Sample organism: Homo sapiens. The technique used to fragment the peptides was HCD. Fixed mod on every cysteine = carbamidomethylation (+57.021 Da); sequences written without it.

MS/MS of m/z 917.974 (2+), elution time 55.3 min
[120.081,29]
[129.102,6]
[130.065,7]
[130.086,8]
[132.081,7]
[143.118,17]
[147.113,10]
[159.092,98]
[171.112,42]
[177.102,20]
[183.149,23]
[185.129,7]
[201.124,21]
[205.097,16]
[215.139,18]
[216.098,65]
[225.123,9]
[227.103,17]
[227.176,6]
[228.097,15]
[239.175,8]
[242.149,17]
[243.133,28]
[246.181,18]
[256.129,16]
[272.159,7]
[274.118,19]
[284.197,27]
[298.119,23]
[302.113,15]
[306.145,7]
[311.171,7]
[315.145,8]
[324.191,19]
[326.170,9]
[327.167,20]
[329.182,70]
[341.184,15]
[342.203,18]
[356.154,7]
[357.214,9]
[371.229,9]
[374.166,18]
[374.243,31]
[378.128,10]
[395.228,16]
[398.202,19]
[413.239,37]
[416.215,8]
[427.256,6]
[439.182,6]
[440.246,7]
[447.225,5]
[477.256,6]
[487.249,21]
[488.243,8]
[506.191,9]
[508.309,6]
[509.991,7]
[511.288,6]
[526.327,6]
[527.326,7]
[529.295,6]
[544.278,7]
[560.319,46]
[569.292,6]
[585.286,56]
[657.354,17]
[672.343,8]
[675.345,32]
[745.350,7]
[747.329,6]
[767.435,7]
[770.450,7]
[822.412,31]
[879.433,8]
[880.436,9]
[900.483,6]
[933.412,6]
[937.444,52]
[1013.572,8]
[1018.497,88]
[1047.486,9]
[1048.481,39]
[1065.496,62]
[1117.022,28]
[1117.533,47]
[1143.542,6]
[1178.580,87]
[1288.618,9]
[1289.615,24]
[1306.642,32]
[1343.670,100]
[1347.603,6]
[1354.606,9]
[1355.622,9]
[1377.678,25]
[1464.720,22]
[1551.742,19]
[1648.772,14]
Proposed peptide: VAISSAQLQDFDWQVK
Assignment confidence: 0.99
Modified residues: none
Molecular formula: C83H127N21O26
Theoretical neutral mass: 1833.9261 Da
Backbone bonds with an ion: 14 of 15
Precursor neutral mass: 1833.933 Da
Order not shown by the fragments: V1-A2
Annotated peaks:
y1+ 147.113
y2+ 246.181
y3+ 374.243
y4+ 560.319
y5+ 675.345
y6+ 822.412
y7+ 937.444
y8+ 1065.496
y9+ 1178.580
y10+ 1306.642
y11+ 1377.678
y12+ 1464.720
y13+ 1551.742
b2+ 171.112
b3+ 284.197
b4+ 371.229
b6+ 529.295
b7+ 657.354
y1-H2O+ 129.102
y1-NH3+ 130.086
y3-NH3+ 357.214
y8-H2O+ 1047.486
y8-NH3+ 1048.481
y10-NH3+ 1289.615
b5-H2O+ 440.246
b6-H2O+ 511.288
a2+ 143.118
AI internal 185.129
IS internal 201.124
QL internal 242.149
AIS internal 272.159
DW-CO internal 274.118
DW internal 302.113
WQ internal 315.145
SSAQ internal 374.166
DFD internal 378.128
QDFD internal 506.191
imm(F) 120.081
imm(W) 159.092